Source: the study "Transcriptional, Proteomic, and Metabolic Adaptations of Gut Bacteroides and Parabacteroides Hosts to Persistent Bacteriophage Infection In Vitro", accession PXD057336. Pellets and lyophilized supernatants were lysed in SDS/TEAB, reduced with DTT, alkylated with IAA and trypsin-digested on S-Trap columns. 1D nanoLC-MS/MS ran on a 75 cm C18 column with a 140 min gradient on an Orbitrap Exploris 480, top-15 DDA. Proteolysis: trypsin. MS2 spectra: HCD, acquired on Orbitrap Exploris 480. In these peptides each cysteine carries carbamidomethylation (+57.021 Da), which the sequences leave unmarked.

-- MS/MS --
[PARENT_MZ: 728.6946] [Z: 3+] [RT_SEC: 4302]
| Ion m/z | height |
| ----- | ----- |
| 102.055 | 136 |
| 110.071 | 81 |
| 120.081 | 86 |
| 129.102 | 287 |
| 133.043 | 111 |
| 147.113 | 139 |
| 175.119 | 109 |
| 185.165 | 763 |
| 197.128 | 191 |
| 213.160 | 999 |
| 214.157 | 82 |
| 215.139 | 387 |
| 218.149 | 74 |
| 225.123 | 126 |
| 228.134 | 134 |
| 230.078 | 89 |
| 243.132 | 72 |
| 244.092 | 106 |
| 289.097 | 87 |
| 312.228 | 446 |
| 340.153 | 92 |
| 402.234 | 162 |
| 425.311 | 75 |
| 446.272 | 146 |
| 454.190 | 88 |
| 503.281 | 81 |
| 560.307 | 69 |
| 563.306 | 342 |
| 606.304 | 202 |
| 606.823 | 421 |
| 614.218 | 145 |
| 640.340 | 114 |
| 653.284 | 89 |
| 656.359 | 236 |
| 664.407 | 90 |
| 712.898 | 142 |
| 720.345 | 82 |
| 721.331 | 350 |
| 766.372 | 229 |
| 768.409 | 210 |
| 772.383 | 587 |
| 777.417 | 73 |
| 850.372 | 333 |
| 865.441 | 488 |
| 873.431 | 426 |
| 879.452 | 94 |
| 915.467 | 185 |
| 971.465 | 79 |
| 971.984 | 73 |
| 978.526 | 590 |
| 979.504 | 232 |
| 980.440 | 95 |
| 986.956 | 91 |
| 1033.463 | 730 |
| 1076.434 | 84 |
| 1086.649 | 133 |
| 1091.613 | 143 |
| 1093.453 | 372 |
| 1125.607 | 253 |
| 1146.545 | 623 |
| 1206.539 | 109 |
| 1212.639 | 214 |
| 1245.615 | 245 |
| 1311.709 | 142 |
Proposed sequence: ELDNCQIVSPIFQHTPSAK
Confidence: 0.99
Mods: only the fixed ones
Molecular formula: C95H150N26O31S
Error: -2.8 ppm
Explained intensity: 31%
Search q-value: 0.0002
Observed mass: 2183.062 Da
Matched peaks:
mz,ion
102.055,a1+
110.071,H immonium
120.081,F immonium
129.102,y1-H2O+
133.043,C(cam) immonium
147.113,y1+
215.139,a2+
218.149,y2+
225.123,b2-H2O+
243.132,b2+
340.153,b3-H2O+
402.234,y4+
454.190,b4-H2O+
503.281,y5+
563.306,y10++
606.823,y11++
614.218,b5-H2O+
640.340,y6+
656.359,y12++
712.898,y13++
768.409,y7+
915.467,y8+
971.465,y17++
1125.607,y10+
1212.639,y11+
1311.709,y12+
Probable co-eluting peptide: LVDVSHDVIINEEDCGTLR (3+), giving y1+ 175.119, b2+ 213.160, y4+ 446.272, y5+ 606.304, y6+ 721.331, b7+ 766.372, y7+ 850.372, b8+ 865.441, b9+ 978.526, b10+ 1091.613, y9+ 1093.453, y10+ 1206.539